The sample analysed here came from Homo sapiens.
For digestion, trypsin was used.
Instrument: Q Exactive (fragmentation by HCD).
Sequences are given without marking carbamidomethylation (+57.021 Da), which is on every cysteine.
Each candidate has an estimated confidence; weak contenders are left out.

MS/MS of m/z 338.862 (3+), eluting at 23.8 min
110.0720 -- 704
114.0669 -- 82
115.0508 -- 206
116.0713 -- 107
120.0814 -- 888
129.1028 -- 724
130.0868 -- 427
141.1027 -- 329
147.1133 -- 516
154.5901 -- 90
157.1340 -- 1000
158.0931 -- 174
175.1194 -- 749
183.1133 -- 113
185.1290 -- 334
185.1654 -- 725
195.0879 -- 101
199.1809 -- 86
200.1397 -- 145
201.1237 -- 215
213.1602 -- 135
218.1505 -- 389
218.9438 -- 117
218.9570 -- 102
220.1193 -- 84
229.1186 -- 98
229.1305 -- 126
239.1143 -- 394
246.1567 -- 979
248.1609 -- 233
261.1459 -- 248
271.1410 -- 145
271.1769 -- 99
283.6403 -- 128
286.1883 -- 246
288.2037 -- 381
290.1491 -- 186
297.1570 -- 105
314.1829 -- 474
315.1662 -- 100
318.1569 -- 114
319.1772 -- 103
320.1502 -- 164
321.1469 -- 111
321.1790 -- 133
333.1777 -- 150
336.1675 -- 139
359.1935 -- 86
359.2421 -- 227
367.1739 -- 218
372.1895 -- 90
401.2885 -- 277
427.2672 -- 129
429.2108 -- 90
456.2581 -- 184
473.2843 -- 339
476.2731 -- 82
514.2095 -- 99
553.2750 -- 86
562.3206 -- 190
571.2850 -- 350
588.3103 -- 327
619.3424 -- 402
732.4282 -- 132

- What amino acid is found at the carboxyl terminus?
  R, arginine.

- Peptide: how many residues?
  The peptide has 8 residues.

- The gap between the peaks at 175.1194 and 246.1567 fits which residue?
  A residue mass of 71.0371, that of alanine (A), matches the observed gap of 71.0373.

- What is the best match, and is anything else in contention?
  1. K(gg)ALDNLAR	firm

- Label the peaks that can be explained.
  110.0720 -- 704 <?>
114.0669 -- 82 <?>
115.0508 -- 206 <?>
116.0713 -- 107 <?>
120.0814 -- 888 <?>
129.1028 -- 724 <?>
130.0868 -- 427 <?>
141.1027 -- 329 <?>
147.1133 -- 516 <?>
154.5901 -- 90 <?>
157.1340 -- 1000 <?>
158.0931 -- 174 <y1-NH3>
175.1194 -- 749 <y1>
183.1133 -- 113 <?>
185.1290 -- 334 <?>
185.1654 -- 725 <?>
195.0879 -- 101 <?>
199.1809 -- 86 <?>
200.1397 -- 145 <?>
201.1237 -- 215 <?>
213.1602 -- 135 <?>
218.1505 -- 389 <?>
218.9438 -- 117 <?>
218.9570 -- 102 <?>
220.1193 -- 84 <?>
229.1186 -- 98 <?>
229.1305 -- 126 <y2-NH3>
239.1143 -- 394 <?>
246.1567 -- 979 <y2>
248.1609 -- 233 <?>
261.1459 -- 248 <?>
271.1410 -- 145 <?>
271.1769 -- 99 <?>
283.6403 -- 128 <?>
286.1883 -- 246 <a2>
288.2037 -- 381 <?>
290.1491 -- 186 <?>
297.1570 -- 105 <b2-NH3>
314.1829 -- 474 <b2>
315.1662 -- 100 <?>
318.1569 -- 114 <?>
319.1772 -- 103 <?>
320.1502 -- 164 <?>
321.1469 -- 111 <?>
321.1790 -- 133 <?>
333.1777 -- 150 <?>
336.1675 -- 139 <?>
359.1935 -- 86 <?>
359.2421 -- 227 <y3>
367.1739 -- 218 <?>
372.1895 -- 90 <?>
401.2885 -- 277 <?>
427.2672 -- 129 <b3>
429.2108 -- 90 <?>
456.2581 -- 184 <y4-NH3>
473.2843 -- 339 <y4>
476.2731 -- 82 <?>
514.2095 -- 99 <?>
553.2750 -- 86 <?>
562.3206 -- 190 <?>
571.2850 -- 350 <y5-NH3>
588.3103 -- 327 <y5>
619.3424 -- 402 <?>
732.4282 -- 132 <?>

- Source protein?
  Apolipoprotein L1 (APOL1, O14791), residues 113 to 120.

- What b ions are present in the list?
  b2 and b3.